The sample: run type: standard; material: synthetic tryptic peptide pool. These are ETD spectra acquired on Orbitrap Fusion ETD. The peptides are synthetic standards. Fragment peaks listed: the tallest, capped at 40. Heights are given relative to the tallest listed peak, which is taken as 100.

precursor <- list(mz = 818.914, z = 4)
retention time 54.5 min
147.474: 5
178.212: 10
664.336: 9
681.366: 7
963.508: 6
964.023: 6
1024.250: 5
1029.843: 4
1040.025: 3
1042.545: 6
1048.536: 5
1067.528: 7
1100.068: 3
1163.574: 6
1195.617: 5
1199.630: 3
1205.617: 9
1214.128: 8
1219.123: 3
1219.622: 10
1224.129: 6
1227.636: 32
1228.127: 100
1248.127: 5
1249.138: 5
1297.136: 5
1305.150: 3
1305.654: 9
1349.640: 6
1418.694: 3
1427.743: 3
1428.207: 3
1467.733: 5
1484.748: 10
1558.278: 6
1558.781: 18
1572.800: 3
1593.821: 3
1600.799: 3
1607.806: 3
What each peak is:
664.336  z5
1040.025  z18²⁺
1297.136  z23²⁺
681.366  c6
1195.617  c11
963.508  c18²⁺
1042.545  c20²⁺ +TG
1100.068  c21²⁺ +D
1224.129  c23²⁺ +TF
1305.654  c24²⁺ +Y
1427.743  c26²⁺ +FP
1484.748  c27²⁺ +N
1558.278  c28²⁺ +F
1558.781  c28²⁺ iso1
Match: GEHNLLNPGFVGPLVNIHTGDTFYFPNFR
Confidence: 0.90
PTMs: none
Monoisotopic mass: 3271.6203 Da
Backbone bonds with an ion: 10 of 28
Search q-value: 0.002
Observed mass: 3271.627 Da
Order taken from the database: G1-L6, N7-V11, G12-H18, T19-G20, T22-F23, F25-P26